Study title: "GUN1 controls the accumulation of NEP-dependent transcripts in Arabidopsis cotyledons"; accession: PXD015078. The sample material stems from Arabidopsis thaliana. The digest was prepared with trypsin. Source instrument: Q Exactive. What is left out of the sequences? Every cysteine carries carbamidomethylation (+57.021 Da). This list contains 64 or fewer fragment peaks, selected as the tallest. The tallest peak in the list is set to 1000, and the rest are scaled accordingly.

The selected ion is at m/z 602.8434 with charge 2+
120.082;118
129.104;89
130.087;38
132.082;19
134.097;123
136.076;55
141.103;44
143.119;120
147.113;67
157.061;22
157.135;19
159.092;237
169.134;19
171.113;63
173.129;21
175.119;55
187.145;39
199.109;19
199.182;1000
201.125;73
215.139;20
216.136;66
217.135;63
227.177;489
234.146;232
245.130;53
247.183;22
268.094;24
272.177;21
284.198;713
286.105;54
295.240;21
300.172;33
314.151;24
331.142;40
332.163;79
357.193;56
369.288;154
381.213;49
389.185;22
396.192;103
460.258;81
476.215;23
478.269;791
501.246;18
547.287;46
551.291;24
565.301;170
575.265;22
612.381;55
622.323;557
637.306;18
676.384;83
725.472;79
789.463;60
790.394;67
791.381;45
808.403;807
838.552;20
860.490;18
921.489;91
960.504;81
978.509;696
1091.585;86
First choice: LLGLWGSPFSK - high, 99%
Chemical formula: C59H89N13O14
Calculated mass: 1203.6652 Da
Precursor mass error: +5.8 ppm
Share of listed intensity explained: 86%
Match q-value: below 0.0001
Precursor neutral mass: 1203.672 Da
Residues the ladder does not order: none
Fragment assignments:
- a(2)+, 199.18
- y(7)+, 808.40
- y(4)+, 478.27
- b(3)+, 284.20
- y(9)+, 978.51
- y(6)+, 622.32
- b(2)+, 227.18
- Imm-W, 159.09
- y(2)+, 234.15
- y(5)+, 565.30
- internal-LG-CO, 143.12
- Imm-F, 120.08
- y(7)-NH3++, 396.19
- y(8)+, 921.49
- y(1)-H2O+, 129.10
- y(10)+, 1091.59
- y(9)-H2O+, 960.50
- y(4)-H2O+, 460.26
- internal-SPF, 332.16
- y(7)-H2O+, 790.39
- y(1)+, 147.11
- y(2)-H2O+, 216.14
- internal-PF-CO, 217.14
- internal-LG, 171.11
- internal-GLW, 357.19
- internal-PF, 245.13
- y(3)+, 381.21
- y(5)-H2O+, 547.29
- y(7)-NH3+, 791.38
- internal-WGS, 331.14
- y(1)-NH3+, 130.09
- internal-LW, 300.17
- internal-SPF-H2O, 314.15
- internal-GSPF, 389.19
- internal-LW-CO, 272.18